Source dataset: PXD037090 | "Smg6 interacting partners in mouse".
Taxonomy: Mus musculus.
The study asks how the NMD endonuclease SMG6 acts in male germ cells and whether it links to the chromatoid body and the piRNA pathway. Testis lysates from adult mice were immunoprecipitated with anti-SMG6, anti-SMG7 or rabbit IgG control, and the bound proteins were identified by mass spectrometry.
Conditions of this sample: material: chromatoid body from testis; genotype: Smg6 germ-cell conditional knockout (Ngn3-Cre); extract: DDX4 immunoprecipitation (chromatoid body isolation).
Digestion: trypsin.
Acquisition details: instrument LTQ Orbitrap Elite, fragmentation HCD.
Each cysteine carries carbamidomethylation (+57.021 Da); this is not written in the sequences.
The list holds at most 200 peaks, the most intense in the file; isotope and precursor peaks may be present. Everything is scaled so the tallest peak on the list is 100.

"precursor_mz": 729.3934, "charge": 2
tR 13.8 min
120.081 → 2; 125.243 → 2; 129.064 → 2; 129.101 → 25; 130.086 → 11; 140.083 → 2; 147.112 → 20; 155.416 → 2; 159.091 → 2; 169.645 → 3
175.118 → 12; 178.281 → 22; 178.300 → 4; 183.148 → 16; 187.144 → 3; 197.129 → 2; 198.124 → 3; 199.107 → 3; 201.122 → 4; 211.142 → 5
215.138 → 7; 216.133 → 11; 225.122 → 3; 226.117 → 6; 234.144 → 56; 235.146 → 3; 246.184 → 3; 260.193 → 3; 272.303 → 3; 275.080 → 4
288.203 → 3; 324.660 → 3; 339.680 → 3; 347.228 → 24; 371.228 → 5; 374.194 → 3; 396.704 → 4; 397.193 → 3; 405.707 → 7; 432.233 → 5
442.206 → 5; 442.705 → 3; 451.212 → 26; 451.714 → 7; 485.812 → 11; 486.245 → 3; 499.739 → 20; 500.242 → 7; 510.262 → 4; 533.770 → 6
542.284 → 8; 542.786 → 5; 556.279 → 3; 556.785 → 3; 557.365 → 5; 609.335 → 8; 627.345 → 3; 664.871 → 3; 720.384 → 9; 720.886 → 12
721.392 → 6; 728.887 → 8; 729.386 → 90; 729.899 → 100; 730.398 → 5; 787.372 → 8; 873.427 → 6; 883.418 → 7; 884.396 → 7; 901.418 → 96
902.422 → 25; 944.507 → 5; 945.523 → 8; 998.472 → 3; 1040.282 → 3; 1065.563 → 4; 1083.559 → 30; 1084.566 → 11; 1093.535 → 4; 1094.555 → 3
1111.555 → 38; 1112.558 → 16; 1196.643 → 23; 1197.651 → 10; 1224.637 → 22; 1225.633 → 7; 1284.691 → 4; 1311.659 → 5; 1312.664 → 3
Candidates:
* ELERVCNPIISK, confident
Formula: C62H108N18O20S
Calculated mass: 1456.7708 Da
Precursor error: +1.0 ppm
Explained intensity: 71%
Source protein: Heat shock-related 70 kDa protein 2 (Hspa2, P17156)
Location: 601-612
Neutral mass: 1456.772 Da
Residues whose order the peaks leave open: L2-V5
Peaks accounted for: y1-H2O 129.101, y1-NH3 130.086, y1 147.112, PI-CO internal 183.148, IS internal 201.122, PI internal 211.142, a2 215.138, y2-H2O 216.133, b2-H2O 225.122, y2 234.144, y2 iso1 235.146, CN internal 275.080, y3 347.228, b7-H2O++ 442.206, b7-H2O++ iso1 442.705, b7++ 451.212, b7++ iso1 451.714, b8++ 499.739, b8++ iso1 500.242, b4-H2O 510.262, b9++ 556.279, b9++ iso1 556.785, y5 557.365, b5-H2O 609.335, b5 627.345, y11++ 664.871, parent-H2O++ 720.384, parent-H2O++ iso1 720.886, parent-H2O++ iso2 721.392, parent++ 729.386, b6 787.372, a7 873.427, b7-NH3 884.396, b7 901.418, b7 iso1 902.422, b8 998.472, a9 1083.559, a9 iso1 1084.566, b9-H2O 1093.535, b9 1111.555, b9 iso1 1112.558, a10 1196.643, a10 iso1 1197.651, b10 1224.637, b10 iso1 1225.633, b11 1311.659, b11 iso1 1312.664